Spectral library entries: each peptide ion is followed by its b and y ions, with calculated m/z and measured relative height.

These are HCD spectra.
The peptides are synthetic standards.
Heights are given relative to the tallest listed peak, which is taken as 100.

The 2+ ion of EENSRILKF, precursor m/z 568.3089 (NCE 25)
166.086, 43.6 <y1>
259.092, 13.7 <b2>
294.181, 42.2 <y2>
485.769, 35.1 <b8²⁺>
729.353, 18.8 <b6>
842.437, 100.0 <b7>
877.525, 16.2 <y7>

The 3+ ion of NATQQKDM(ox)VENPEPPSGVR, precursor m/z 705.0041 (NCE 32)
175.119, 3.1 <y1>
186.087, 9.3 <b2>
258.150, 3.5 <y5²⁺>
287.135, 2.6 <b3>
306.677, 25.6 <y6²⁺>
331.209, 1.0 <y3>
393.691, 1.5 <b7²⁺>
415.194, 1.4 <b4>
418.241, 2.1 <y4>
419.725, 6.1 <y8²⁺>
467.208, 4.5 <b8²⁺>
515.294, 10.3 <y5>
543.252, 1.9 <b5>
581.264, 1.5 <b10²⁺>
612.346, 100.0 <y6>
638.285, 0.8 <b11²⁺>
671.347, 0.6 <b6>
741.389, 6.3 <y7>
785.880, 0.9 <y14²⁺>
786.374, 3.7 <b7>
838.442, 40.8 <y8>
849.909, 0.7 <y15²⁺>
913.939, 0.6 <y16²⁺>
920.413, 0.6 <b17²⁺>
933.409, 5.0 <b8>
952.485, 13.6 <y9>
964.463, 2.2 <y17²⁺>
1032.478, 3.7 <b9>
1081.527, 5.6 <y10>
1161.521, 3.0 <b10>
1180.596, 0.6 <y11>
1275.563, 4.5 <b11>

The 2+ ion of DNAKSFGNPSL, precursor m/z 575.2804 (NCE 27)
132.102, 6.6 <y1>
219.134, 7.0 <y2>
230.077, 19.0 <b2>
301.114, 8.4 <b3>
316.187, 100.0 <y3>
360.669, 0.2 <b7²⁺>
417.691, 11.4 <b8²⁺>
429.209, 3.4 <b4>
430.230, 3.0 <y4>
460.745, 2.0 <y9²⁺>
466.217, 9.1 <b9²⁺>
509.733, 8.4 <b10²⁺>
516.241, 4.1 <b5>
517.767, 0.5 <y10²⁺>
634.320, 1.1 <y6>
663.310, 4.5 <b6>
720.331, 5.1 <b7>
721.352, 2.7 <y7>
834.374, 52.0 <b8>
849.446, 4.1 <y8>
920.484, 4.8 <y9>
1018.459, 2.8 <b10>

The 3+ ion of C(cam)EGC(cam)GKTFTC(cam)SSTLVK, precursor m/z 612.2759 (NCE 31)
147.113, 36.8 <y1>
246.181, 17.4 <y2>
290.081, 37.6 <b2>
347.102, 7.4 <b3>
397.707, 6.3 <y7²⁺>
547.345, 6.0 <y5>
634.377, 25.7 <y6>
636.337, 6.5 <y11²⁺>
664.848, 16.9 <y12²⁺>
744.863, 6.9 <y13²⁺>
773.374, 100.0 <y14²⁺>
794.408, 34.1 <y7>
837.895, 7.9 <y15²⁺>
895.455, 32.2 <y8>
1042.524, 19.4 <y9>
1143.571, 25.8 <y10>

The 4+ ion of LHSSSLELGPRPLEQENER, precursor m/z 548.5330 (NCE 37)
175.119, 23.2 <y1>
251.150, 46.7 <b2>
304.162, 6.4 <y2>
338.182, 8.0 <b3>
377.690, 1.2 <b7²⁺>
418.204, 24.2 <y3>
425.214, 1.4 <b4>
434.232, 1.4 <b8²⁺>
507.746, 3.6 <y8²⁺>
512.246, 19.9 <b5>
547.247, 22.2 <y4>
585.797, 1.8 <y9²⁺>
589.320, 5.3 <b11²⁺>
625.330, 24.7 <b6>
634.323, 57.4 <y10²⁺>
637.846, 1.6 <b12²⁺>
662.834, 100.0 <y11²⁺>
675.306, 18.9 <y5>
694.388, 1.6 <b13²⁺>
719.376, 60.5 <y12²⁺>
754.373, 36.2 <b7>
758.910, 2.5 <b14²⁺>
783.897, 15.1 <y13²⁺>
804.348, 4.4 <y6>
867.457, 1.9 <b8>
1014.485, 21.4 <y8>

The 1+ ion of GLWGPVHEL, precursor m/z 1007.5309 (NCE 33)
398.203, 100.0 <y3>
414.214, 13.8 <b4>
511.266, 4.2 <b5>
594.325, 37.2 <y5>
610.335, 13.8 <b6>
651.346, 48.2 <y6>
747.394, 39.6 <b7>
837.425, 31.1 <y7>
876.436, 36.3 <b8>

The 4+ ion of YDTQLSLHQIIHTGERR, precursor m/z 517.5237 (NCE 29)
166.114, 0.6 <y2²⁺>
175.119, 4.6 <y1>
279.098, 6.4 <b2>
416.230, 2.7 <y10³⁺>
453.925, 1.2 <y11³⁺>
482.936, 4.3 <y12³⁺>
491.283, 2.6 <y8²⁺>
517.284, 100.0 <y4>
517.604, 22.9 <b13³⁺>
520.630, 6.4 <y13³⁺>
555.312, 4.8 <y9²⁺>
563.317, 3.1 <y14³⁺>
596.999, 14.9 <y15³⁺>
600.306, 1.3 <b10²⁺>
618.332, 1.8 <y5>
623.842, 5.0 <y10²⁺>
635.341, 12.8 <y16³⁺>
680.384, 4.2 <y11²⁺>
723.900, 11.5 <y12²⁺>
755.391, 1.3 <y6>
780.442, 12.1 <y13²⁺>
844.471, 2.0 <y14²⁺>

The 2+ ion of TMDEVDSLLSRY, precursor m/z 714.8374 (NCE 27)
182.081, 2.0 <y1>
233.095, 26.3 <b2>
338.182, 6.1 <y2>
348.122, 24.6 <b3>
425.214, 24.2 <y3>
477.165, 26.2 <b4>
538.298, 27.1 <y4>
576.233, 8.4 <b5>
624.300, 4.3 <b11²⁺>
651.382, 10.4 <y5>
664.314, 1.9 <y11²⁺>
691.260, 4.4 <b6>
738.414, 33.3 <y6>
778.292, 1.5 <b7>
853.441, 93.5 <y7>
891.376, 2.0 <b8>
952.510, 42.3 <y8>
1004.461, 2.1 <b9>
1081.552, 23.4 <y9>
1196.579, 100.0 <y10>
1247.594, 1.3 <b11>
1327.620, 2.0 <y11>

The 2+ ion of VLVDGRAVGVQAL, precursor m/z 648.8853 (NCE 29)
132.102, 35.0 <y1>
203.139, 43.4 <y2>
213.160, 100.0 <b2>
312.228, 8.2 <b3>
331.198, 21.4 <y3>
427.255, 3.6 <b4>
434.256, 6.0 <b9²⁺>
483.790, 4.8 <b10²⁺>
487.287, 3.5 <y5>
547.819, 13.8 <b11²⁺>
583.338, 16.8 <b12²⁺>
599.351, 4.3 <y12²⁺>
640.378, 9.8 <b6>
711.415, 7.0 <b7>
810.483, 44.8 <b8>
867.505, 29.5 <b9>
870.516, 18.0 <y9>
966.573, 87.0 <b10>
985.543, 42.6 <y10>
1084.611, 69.2 <y11>
1094.632, 45.3 <b11>
1165.669, 5.7 <b12>
1197.695, 6.0 <y12>